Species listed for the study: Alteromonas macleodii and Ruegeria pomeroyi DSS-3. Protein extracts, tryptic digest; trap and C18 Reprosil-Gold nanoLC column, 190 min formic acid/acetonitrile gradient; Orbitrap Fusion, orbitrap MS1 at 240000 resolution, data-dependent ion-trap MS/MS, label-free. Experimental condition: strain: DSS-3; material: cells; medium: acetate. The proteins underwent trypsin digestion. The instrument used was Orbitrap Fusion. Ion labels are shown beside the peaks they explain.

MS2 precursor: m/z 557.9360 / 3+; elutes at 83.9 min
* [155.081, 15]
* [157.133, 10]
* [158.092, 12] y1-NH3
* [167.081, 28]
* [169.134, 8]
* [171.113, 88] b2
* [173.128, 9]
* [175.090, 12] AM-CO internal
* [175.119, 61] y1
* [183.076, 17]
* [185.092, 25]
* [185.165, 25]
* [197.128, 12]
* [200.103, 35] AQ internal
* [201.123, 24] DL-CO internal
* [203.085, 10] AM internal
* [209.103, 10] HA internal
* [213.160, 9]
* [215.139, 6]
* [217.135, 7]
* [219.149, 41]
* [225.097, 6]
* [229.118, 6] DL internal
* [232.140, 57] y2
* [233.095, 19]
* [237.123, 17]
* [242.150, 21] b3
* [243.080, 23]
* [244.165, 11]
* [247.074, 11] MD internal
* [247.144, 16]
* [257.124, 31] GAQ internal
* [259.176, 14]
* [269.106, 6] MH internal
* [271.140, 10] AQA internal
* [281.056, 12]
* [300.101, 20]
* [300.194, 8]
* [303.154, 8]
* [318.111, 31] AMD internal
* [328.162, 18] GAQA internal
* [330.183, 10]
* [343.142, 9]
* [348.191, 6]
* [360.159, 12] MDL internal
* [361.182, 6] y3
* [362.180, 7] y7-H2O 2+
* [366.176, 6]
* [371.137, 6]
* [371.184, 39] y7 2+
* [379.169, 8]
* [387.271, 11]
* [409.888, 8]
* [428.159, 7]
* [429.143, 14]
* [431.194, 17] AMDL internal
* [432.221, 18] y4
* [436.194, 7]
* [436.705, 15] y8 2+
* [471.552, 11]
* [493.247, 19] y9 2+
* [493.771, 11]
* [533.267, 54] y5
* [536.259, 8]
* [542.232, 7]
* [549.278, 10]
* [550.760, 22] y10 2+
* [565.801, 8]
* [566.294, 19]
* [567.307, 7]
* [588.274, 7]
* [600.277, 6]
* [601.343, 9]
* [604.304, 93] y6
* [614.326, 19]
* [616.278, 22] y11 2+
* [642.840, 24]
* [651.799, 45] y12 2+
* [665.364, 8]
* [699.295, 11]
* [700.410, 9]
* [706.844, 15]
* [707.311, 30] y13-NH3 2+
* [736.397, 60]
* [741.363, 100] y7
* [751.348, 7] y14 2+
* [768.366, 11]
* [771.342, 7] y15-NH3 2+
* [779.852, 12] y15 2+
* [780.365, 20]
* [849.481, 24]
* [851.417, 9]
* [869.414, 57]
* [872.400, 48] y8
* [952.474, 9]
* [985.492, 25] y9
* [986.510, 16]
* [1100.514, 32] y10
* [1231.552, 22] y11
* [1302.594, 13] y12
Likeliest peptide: LGAQAMDLMHATAEGR [99%]
PTMs: none | Calculated mass: 1670.7869 Da | Mass error: -0.4 ppm | Backbone bonds with an ion: 15 of 15 | Species: Ruegeria pomeroyi | Neutral mass: 1670.786 Da